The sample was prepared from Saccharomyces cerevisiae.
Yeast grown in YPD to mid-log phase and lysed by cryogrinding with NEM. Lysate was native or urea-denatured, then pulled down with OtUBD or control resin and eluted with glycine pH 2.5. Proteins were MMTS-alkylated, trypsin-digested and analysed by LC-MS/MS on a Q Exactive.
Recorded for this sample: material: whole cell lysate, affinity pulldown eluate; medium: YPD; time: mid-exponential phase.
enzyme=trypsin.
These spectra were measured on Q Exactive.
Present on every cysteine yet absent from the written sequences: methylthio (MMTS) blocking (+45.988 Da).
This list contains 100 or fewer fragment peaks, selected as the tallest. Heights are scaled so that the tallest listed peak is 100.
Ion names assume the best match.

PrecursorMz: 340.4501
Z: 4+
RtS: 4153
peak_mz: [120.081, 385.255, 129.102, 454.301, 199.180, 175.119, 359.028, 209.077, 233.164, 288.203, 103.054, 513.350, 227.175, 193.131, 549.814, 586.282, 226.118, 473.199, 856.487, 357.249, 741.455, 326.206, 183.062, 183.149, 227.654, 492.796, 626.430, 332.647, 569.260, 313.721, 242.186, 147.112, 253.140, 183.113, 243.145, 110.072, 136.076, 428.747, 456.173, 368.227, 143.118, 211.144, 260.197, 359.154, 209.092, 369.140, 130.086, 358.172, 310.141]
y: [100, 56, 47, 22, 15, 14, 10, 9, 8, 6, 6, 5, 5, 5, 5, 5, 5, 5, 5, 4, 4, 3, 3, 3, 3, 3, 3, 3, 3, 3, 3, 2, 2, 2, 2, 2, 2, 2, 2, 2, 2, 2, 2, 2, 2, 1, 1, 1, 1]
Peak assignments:
120.081  imm(F)
385.255  y3
175.119  y1
233.164  a2
288.203  y2
513.350  y4
193.131  y3 2+
549.814  y9 2+
473.199  internal-NKDD
856.487  y7
741.455  y6
183.149  internal-PI-CO
492.796  y8 2+
626.430  y5
313.721  y5 2+
242.186  internal-LK
243.145  internal-NK
428.747  y7 2+
368.227  y3-NH3
211.144  internal-PI
359.154  internal-KDD
358.172  b3-NH3
Candidates, best first:
* FLNKDDLKPIR, probability 0.99
Modifications: none; Mass error: -0.4 ppm; Protein match: t-SNARE affecting a late Golgi compartment protein 2 (TLG2, Q08144); Protein positions: 186-196; Neutral mass: 1357.771 Da; Stretches of unproven order: F1-L2